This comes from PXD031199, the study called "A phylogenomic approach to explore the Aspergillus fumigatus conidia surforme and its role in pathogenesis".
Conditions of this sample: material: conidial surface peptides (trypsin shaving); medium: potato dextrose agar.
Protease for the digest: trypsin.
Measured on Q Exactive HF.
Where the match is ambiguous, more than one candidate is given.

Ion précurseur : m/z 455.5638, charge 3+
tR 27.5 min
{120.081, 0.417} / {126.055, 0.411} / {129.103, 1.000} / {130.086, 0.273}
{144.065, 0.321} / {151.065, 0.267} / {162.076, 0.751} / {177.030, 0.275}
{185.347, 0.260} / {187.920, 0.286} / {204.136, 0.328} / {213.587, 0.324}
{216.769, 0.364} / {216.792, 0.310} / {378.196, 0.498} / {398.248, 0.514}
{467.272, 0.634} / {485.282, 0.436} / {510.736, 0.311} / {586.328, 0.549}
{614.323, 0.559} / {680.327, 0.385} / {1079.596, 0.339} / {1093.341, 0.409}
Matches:
1. RAVASEASSQSSGK: 0.90
Elemental formula: C53H93N19O23
Precursor mass error: +0.3 ppm
Share of listed intensity explained: 54%
Backbone bonds with an ion: 6 of 13
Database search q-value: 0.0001
Source protein: Neutral protease 2 homolog AFUA_4G13750 (AFUA_4G13750, Q4WQR6)
Measured neutral mass: 1363.670 Da
Peak labels: y2+ (204.136), y4+ (378.196), y7+ (680.327), b4+ (398.248), b5+ (485.282), b6+ (614.323), y1-H2O+ (129.103), y1-NH3+ (130.086), y11-H2O++ (510.736), b5-H2O+ (467.272), a6+ (586.328)